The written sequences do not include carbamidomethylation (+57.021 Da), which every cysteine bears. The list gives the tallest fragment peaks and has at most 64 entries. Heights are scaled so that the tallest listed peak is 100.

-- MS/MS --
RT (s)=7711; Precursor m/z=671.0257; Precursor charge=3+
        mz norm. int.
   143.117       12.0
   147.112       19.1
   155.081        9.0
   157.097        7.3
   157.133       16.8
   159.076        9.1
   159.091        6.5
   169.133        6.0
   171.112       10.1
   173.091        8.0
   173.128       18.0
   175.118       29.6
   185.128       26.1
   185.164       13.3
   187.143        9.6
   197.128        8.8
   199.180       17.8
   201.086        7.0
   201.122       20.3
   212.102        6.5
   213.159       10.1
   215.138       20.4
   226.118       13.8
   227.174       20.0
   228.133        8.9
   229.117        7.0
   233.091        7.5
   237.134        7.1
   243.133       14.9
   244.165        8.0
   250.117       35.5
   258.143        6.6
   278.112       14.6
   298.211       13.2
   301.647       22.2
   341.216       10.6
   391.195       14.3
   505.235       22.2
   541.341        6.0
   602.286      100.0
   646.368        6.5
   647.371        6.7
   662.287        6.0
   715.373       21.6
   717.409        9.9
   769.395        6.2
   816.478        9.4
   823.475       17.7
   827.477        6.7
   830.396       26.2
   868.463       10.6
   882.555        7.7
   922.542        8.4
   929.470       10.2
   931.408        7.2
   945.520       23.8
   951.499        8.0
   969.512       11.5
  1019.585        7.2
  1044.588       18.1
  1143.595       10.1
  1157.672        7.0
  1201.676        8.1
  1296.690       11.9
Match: NYLLQHVTIVDLPGTGDR
Assignment confidence: 0.99
Runners-up: -
Formula: C89H143N25O28; Intensity explained: 40%; Cleavages seen: 11 of 17; From protein: Nuclear GTPase SLIP-GC-like (LOC115575308, A0A671Y207); Location: 353-370; Protein's organism: Sparus aurata; Precursor neutral mass: 2010.055 Da; Residues the ladder does not order: N1-Y2, L4-H6, G14-D17
Fragment assignments: 175.118 (y(1)), 250.117 (a(2)), 278.112 (b(2)), 301.647 (y(6) 2+), 391.195 (b(3)), 505.235 (y(5)), 602.286 (y(6)), 715.373 (y(7)), 769.395 (b(6)), 830.396 (y(8)), 868.463 (b(7)), 929.470 (y(9)), 951.499 (b(8)-H2O), 969.512 (b(8)), 1143.595 (y(11)), 1296.690 (b(11))

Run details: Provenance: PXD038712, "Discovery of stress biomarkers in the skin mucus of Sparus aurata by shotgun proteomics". Source species: Sparus aurata. Sample details: material: skin mucus; treatment: hypoxia. Protease: trypsin. The peptides were measured on Q Exactive.